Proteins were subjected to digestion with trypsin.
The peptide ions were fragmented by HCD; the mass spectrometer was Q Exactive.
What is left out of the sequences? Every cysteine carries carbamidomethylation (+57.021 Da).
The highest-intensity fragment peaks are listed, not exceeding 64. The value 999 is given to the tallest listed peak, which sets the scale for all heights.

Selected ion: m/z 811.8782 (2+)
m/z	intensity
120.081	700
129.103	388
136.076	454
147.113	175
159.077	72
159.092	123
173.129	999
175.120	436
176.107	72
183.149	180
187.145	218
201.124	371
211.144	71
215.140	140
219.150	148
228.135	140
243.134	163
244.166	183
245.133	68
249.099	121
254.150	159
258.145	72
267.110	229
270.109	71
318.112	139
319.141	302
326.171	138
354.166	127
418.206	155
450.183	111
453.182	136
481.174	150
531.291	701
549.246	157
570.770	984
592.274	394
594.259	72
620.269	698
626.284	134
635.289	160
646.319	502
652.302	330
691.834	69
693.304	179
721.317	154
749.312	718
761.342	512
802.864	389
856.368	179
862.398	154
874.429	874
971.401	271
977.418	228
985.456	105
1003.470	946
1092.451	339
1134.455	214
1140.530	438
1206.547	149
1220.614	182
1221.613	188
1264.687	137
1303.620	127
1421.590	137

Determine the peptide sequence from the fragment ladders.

At charge 2+, a precursor m/z of 811.8782 gives a neutral mass of 1621.742 Da.

y fragments, read from the C-terminus, starting with one water and one proton (19.018):
y1 175.120: +156.102 = R
y3 418.206: +243.086 = a gap, perhaps D + Q, or E + N, or G + W
y4 531.291: +113.085 = L/I
y5 646.319: +115.028 = D
y6 761.342: +115.023 = D
y7 874.429: +113.087 = L/I
y8 1003.470: +129.041 = E
y9 1140.530: +137.060 = H
End of the y ladder to MH+: 482.22 = a gap (residues unknown)

b series | from N-terminus | start H+ (1.007):
b ion 354.166: +353.159 = a gap (residues unknown)
b ion 620.269: +266.103 = a gap, perhaps E + H
b ion 749.312: +129.043 = E
b ion 862.398: +113.086 = L/I
b ion 977.418: +115.020 = D
b ion 1092.451: +115.033 = D

Between the cleavages of b 354.166 and y 1140.530, by the precursor mass: 129.06 = E

These steps get as far as <gap 353.159>EHELDDL<gap 243.086>R, leaving the gaps open. Any L could be I.

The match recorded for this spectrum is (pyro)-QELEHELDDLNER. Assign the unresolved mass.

353.159 Da is (pyro)-QEL, whose residues add up to 353.159.
243.086 Da is NE, whose residues add up to 243.086.
Peptide mass: 1621.722 Da (calculated).

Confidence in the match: 99%
Peak identities: y9(2+) (570.770); y8 (1003.470); y7 (874.429); b6 (749.312); y4 (531.291); b5 (620.269); y6 (761.342); y5 (646.319); y9 (1140.530); y1 (175.120); a5 (592.274); prec-H2O(2+) (802.864); b9 (1092.451); int. EH (267.110); b8 (977.418); int. EL (243.134); y10(2+) (635.289); y3 (418.206); b7 (862.398); a6 (721.317); int. LN (228.135); int. EL-CO (215.140); a3 (326.171); y10-H2O(2+) (626.284); b3 (354.166); int. EH-H2O (249.099); y8-H2O (985.456); b10-H2O(2+) (594.259); y11(2+) (691.834)